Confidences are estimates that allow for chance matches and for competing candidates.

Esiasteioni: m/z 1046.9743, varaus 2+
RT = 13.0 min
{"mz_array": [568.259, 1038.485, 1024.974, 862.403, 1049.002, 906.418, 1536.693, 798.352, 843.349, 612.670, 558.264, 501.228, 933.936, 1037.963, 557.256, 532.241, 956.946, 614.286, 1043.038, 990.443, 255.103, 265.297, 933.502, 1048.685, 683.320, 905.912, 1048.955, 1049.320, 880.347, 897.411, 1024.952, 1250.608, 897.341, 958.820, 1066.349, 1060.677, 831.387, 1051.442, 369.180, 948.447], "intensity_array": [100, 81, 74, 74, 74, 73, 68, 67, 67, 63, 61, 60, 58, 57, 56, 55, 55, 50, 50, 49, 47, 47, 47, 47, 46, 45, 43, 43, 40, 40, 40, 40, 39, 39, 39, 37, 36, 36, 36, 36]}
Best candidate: [+42.0106]-ADKEAGGGDAGPRETAPTSTY
Estimated probability: 90%
Not ruled out: -
Calculated monoisotopic mass: 2091.9345 Da | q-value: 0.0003 | Source protein: Heat shock 70 kDa protein 12A (Hspa12a, Q8K0U4) | Position in protein: 2-22 | Neutral mass: 2091.934 Da
Peak identities:
y5	568.259
y12	1250.608
y13 2+	683.320
y16	1536.693
y20 2+	990.443
b5	557.256
b6	614.286
b9	843.349
b18 2+	862.403
b19 2+	905.912
b10-NH3	897.341
b12-NH3	1051.442
b19-NH3 2+	897.411
p-H2O 2+	1037.963
b19 2+ iso1	906.418

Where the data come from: This one is from Mus musculus. Data were acquired on peptides that had not been treated with a protease. Acquisition instrument: timsTOF HT.